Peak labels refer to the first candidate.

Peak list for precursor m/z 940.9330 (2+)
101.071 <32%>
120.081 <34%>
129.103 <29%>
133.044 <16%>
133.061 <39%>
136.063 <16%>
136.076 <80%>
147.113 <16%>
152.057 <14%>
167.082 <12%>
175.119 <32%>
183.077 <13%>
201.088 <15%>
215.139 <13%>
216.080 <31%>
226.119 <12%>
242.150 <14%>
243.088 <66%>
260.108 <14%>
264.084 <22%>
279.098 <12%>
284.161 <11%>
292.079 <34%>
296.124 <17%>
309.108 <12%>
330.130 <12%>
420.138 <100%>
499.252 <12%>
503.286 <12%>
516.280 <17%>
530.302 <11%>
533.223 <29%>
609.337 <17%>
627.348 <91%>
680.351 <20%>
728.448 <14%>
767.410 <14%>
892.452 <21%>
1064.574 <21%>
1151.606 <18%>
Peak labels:
y_1 147.113
y_6 627.348
b_2 292.079
b_3 420.138
b_4 533.223
y_1-H2O 129.103
y_6-H2O 609.337
y_8-H3PO4 767.410
y_11-H3PO4 1064.574
y_12-H3PO4 1151.606
a_1 133.044
a_2 264.084
int(VSP) 284.161
Q immonium 101.071
Proposed peptide: C[+57.0215]MQLVSPSLAS[+79.9663]PPQTGK
Confidence: probable
PTMs: carbamidomethylation on C1 and phosphorylation on S11; Molecular formula: C76H130N21O28PS2; Error: -3.1 ppm; Share of listed intensity explained: 44%; Bonds covered: 5 of 16; Observed mass: 1879.851 Da; Order not fixed by the main ion series: C1-M2, V5-S11, P12-G16

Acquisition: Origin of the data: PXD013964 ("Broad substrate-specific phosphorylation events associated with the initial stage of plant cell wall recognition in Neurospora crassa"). Sample from Neurospora crassa. The sample: strain: FGSC 2489; genotype: wild type; medium: Vogel's salts, pre-grown on 2% sucrose; treatment: glucomannodextrins; dose: 2 mM; time: 2 minute; extract: IMAC phosphopeptide enrichment. Acquisition was done on Q Exactive.